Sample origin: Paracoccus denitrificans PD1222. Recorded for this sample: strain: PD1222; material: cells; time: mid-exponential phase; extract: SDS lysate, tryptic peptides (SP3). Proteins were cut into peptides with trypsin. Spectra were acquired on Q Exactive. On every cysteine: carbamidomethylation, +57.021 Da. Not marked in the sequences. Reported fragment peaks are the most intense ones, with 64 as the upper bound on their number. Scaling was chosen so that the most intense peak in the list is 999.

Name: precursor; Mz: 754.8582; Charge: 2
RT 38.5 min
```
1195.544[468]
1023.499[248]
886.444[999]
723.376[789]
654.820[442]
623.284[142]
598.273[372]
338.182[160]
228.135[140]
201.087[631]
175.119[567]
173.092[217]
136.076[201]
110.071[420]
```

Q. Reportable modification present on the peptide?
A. No modifications to list.

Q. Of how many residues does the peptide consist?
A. Residue count: 13.

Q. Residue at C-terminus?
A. Arginine, i.e. R.

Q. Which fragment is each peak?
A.
175.119 y1
338.182 y2
723.376 y6
886.444 y7
1023.499 y8
1195.544 y10
598.273 y10++
654.820 y11++
201.087 b2
623.284 b6
173.092 a2
228.135 internal-NL
110.071 immonium H
136.076 immonium Y

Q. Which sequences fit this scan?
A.
#1 AELGDHYGNLTYR | 0.99

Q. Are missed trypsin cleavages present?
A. None were missed.

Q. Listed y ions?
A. y1, y2, y6, y7, y8, y10 and y11.

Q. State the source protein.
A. 3-oxoacid CoA-transferase, A subunit (Pden_5020, A1BC36), residues 163 to 175.

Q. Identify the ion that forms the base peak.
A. m/z 886.444: y7, the last 7 residues (YGNLTYR), charge 1+.